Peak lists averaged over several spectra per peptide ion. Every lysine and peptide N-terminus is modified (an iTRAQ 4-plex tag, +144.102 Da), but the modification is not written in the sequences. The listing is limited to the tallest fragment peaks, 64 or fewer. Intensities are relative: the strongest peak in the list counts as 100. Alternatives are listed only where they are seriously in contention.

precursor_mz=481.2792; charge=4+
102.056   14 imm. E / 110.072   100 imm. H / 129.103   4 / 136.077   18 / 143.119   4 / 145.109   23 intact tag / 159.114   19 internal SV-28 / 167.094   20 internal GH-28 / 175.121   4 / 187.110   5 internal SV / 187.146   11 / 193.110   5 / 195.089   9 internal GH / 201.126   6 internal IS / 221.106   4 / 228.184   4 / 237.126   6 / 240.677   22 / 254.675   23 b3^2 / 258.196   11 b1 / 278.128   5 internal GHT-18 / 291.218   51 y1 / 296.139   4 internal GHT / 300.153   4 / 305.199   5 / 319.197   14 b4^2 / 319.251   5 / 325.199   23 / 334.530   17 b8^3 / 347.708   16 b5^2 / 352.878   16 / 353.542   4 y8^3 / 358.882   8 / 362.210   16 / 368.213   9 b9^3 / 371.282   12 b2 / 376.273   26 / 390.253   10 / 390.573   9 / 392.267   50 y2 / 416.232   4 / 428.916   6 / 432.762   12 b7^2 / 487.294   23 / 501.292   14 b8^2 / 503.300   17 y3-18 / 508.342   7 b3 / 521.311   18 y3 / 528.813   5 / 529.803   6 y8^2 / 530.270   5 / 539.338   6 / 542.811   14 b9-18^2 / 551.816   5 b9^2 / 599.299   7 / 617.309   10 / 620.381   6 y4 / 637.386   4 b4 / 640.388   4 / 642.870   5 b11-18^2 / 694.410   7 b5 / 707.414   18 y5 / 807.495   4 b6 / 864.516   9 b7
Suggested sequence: LLHEGIGHTISVETK
Reliability: high, 99%
Modifications: only the fixed ones
Calculated monoisotopic mass: 1921.0876 Da
Share of listed intensity explained: 67%
Bond coverage: 14 of 14
Order taken from the database: none

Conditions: Sample origin: Plasmodium falciparum. Fragmentation by HCD.